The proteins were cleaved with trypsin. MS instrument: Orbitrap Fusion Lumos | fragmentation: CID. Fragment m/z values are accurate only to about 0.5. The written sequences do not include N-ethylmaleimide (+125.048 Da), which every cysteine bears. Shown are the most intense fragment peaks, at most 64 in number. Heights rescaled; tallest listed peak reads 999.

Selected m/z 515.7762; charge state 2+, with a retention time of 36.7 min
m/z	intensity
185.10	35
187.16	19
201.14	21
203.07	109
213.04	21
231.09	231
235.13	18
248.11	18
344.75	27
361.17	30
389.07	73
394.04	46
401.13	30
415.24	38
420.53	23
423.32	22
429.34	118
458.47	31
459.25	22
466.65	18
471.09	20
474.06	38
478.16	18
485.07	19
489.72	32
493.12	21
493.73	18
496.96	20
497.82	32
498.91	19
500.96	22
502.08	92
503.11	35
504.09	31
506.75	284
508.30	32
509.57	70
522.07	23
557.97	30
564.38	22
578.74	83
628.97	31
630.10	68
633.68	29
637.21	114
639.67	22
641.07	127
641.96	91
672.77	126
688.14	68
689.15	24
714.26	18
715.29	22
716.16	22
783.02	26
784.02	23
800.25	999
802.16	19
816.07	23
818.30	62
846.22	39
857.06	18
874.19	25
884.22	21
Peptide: TEYYLLTK (near certain)
PTMs: none; Elemental formula: C49H75N9O15; Theoretical neutral mass: 1029.5383 Da; Precursor error: -0.4 ppm; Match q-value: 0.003
Annotation: 800.25 (y6) | 506.75 (precursor-H2O++) | 231.09 (b2) | 637.21 (y5) | 203.07 (a2) | 394.04 (b3) | 474.06 (y4) | 361.17 (y3) | 213.04 (b2-H2O) | 884.22 (b7)